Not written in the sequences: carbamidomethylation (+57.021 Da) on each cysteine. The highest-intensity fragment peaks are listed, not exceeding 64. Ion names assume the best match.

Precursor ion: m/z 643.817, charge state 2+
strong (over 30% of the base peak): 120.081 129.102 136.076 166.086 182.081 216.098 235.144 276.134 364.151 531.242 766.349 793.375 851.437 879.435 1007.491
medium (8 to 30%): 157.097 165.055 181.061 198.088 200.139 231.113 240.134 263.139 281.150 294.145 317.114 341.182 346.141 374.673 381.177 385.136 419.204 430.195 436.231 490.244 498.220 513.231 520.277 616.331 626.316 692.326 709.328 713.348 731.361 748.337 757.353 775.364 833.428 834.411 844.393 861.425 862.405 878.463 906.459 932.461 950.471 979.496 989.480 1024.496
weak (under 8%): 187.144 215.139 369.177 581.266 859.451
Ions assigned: 166.086 = y1, 294.145 = y2, 381.177 = y3, 1024.496 = y9, 263.139 = b2, 520.277 = b4, 692.326 = b6, 793.375 = b7, 906.459 = b8, 276.134 = y2-H2O, 364.151 = y3-NH3, 775.364 = b7-H2O, 235.144 = a2, 878.463 = a8, 430.195 = int. KEGD, 120.081 = immonium F, 136.076 = immonium Y
Suggested sequence: YVKEGDTISQF (confident)
Chemical formula: C58H87N13O20 | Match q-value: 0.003 | Precursor neutral mass: 1285.619 Da

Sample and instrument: Taxon: Caenorhabditis elegans. Digestion protease: chymotrypsin.